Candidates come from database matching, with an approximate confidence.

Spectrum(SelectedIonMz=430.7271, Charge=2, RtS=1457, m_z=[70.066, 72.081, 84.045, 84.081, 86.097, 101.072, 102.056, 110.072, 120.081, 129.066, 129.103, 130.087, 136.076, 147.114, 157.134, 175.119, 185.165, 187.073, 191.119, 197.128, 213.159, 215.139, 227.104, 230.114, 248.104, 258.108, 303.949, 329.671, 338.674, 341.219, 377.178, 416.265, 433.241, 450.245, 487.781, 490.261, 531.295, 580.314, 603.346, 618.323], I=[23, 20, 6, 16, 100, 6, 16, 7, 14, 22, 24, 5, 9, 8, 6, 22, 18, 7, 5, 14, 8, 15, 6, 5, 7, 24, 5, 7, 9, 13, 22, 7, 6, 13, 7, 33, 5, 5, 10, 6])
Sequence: AGEILSDR
Confidence: 99%
Other possibilities: none found
PTMs: none; Chemical formula: C35H61N11O14; Error: -0.3 ppm; Share of listed intensity explained: 49%; Protein: Nebulin (Neb, A0A571BF58); Protein positions: 3891-3898; Organism: Mus musculus; Observed mass: 859.440 Da; Order not shown by the fragments: A1-G2, S6-D7
Ion assignments:
| m/z | ion |
|---|---|
| 84.045 | imm(E-18) |
| 86.097 | imm(L/I) |
| 101.072 | a2 |
| 102.056 | imm(E) |
| 129.066 | b2 |
| 175.119 | y1 |
| 187.073 | internal GE |
| 230.114 | a3 |
| 258.108 | b3 |
| 377.178 | y3 |
| 490.261 | y4 |
| 603.346 | y5 |

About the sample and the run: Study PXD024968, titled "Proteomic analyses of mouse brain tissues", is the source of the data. Species sampled: Mus musculus. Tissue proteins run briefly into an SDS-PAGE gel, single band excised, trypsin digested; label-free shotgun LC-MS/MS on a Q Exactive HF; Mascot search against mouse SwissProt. Enzyme used for proteolysis: trypsin. Data were collected with HCD fragmentation on Q Exactive HF.